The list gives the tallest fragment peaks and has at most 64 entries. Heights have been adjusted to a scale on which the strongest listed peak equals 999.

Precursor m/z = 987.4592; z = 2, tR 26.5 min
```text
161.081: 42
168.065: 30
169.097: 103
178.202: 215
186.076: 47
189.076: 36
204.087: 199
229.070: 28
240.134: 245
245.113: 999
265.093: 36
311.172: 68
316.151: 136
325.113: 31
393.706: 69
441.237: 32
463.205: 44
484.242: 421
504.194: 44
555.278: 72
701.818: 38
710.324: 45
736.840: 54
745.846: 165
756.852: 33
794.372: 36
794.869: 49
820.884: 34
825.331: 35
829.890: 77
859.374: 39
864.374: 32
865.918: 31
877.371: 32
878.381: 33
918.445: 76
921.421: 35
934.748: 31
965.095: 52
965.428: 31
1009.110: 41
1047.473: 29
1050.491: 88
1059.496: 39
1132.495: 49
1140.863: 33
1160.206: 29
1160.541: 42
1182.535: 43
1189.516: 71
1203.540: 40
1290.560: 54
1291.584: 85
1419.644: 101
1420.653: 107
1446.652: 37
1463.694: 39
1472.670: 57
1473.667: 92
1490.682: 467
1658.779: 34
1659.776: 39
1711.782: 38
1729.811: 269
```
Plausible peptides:
- LSTGPASKDDSTMQAPAAPE: 90%
Mods: none; Chemical formula: C81H132N22O33S; Calculated mass: 1972.9048 Da; Share of listed intensity explained: 67%; Backbone bonds with an ion: 8 of 19; Source protein: TPX2 C-terminal domain-containing protein (LOC112275491, A0A2K1IIJ8); Location: 321-340; Taxon: Physcomitrium patens
Peak identities: 169.10: int(PA); 240.13: int(APA); 245.11: y2; 311.17: int(APAA); 316.15: y3; 484.24: y5; 555.28: y6; 701.82: b14-NH3^2+; 710.32: b14^2+; 736.84: b15-H2O^2+; 745.85: b15^2+; 794.37: b16^2+; 794.87: b16^2+ isotope; 820.88: b17-H2O^2+; 829.89: b17^2+; 1059.50: b11; 1160.54: b12; 1291.58: b13; 1419.64: b14; 1420.65: b14 isotope; 1472.67: b15-H2O; 1473.67: b15-NH3; 1490.68: b15; 1658.78: b17; 1659.78: b17 isotope; 1729.81: b18

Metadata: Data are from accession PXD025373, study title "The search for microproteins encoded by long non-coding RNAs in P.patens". Species: Physcomitrium patens. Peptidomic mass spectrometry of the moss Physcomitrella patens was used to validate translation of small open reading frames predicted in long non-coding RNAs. Keep in mind that nobody digested this sample with a protease before measuring it. Instrument and fragmentation method: Q Exactive HF, HCD.